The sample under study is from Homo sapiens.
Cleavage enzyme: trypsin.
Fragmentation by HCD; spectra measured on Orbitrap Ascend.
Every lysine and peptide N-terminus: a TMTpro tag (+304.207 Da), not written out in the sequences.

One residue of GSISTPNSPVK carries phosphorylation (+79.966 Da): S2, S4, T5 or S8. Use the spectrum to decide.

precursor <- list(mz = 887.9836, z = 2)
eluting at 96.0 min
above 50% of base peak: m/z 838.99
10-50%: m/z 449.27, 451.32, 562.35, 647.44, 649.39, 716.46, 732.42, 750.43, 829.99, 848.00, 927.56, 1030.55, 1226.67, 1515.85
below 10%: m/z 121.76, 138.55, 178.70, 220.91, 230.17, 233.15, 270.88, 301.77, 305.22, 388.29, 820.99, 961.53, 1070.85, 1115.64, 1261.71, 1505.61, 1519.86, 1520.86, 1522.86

GSISTPNS[Phospho]PVK, with S8 as the site. The fragment evidence, b5 at 750.43 and b7 at 961.53, agrees with S8 but not with T5. A fit to b4 at 649.39, b5 at 750.43 and b7 at 961.53 is obtained with S8 and not with S4. Agreement with b3 at 562.35, b4 at 649.39 and b5 at 750.43 is found for S8 but not for S2.

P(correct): 99%
Identified fragments:
ion	m/z
tag ion	305.22
b2	449.27
y1	451.32
b3	562.35
y3	647.44
b4	649.39
y4-98	716.46
b5-18	732.42
b5	750.43
prec-98^2	838.99
y6-98	927.56
b7	961.53
b8-98	1030.55
y8-98	1115.64
b10-98	1226.67